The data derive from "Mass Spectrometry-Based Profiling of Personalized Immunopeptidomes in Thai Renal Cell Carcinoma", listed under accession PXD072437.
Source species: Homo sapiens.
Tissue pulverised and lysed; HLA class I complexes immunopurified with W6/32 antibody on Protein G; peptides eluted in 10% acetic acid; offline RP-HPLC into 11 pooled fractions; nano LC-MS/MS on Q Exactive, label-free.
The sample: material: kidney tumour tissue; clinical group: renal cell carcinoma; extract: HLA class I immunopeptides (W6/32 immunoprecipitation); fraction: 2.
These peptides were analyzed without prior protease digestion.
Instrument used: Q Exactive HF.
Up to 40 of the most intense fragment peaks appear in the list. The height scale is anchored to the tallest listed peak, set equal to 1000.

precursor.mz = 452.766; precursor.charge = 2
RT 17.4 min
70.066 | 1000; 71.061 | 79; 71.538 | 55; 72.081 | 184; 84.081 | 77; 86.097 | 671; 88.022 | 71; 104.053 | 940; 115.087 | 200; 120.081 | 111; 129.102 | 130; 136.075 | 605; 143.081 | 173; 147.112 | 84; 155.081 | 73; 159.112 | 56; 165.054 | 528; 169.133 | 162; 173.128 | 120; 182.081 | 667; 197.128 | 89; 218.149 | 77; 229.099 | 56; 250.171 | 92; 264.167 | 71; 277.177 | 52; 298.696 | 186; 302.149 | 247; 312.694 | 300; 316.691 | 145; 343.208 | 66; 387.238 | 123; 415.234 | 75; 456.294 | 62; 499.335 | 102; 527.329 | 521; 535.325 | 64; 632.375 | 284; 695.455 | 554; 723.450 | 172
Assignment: SVRLAPVY - 95%
Elemental formula: C42H69N11O11
Calculated mass: 903.5178 Da
Intensity explained: 57%
Source protein: Transforming growth factor-beta-induced protein ig-h3 (TGFBI, Q15582)
Position in protein: 667-674
Species: Homo sapiens
Precursor neutral mass: 903.517 Da
Residues the ladder does not order: S1-R3
Fragment assignments:
- 70.066: imm P
- 72.081: imm V
- 86.097: imm L/I
- 136.075: imm Y
- 159.112: a2
- 169.133: int PV-CO
- 182.081: y1
- 197.128: int PV
- 264.167: b5(2+)
- 312.694: b6(2+)
- 343.208: b3
- 456.294: b4
- 499.335: a5
- 527.329: b5
- 695.455: a7
- 723.450: b7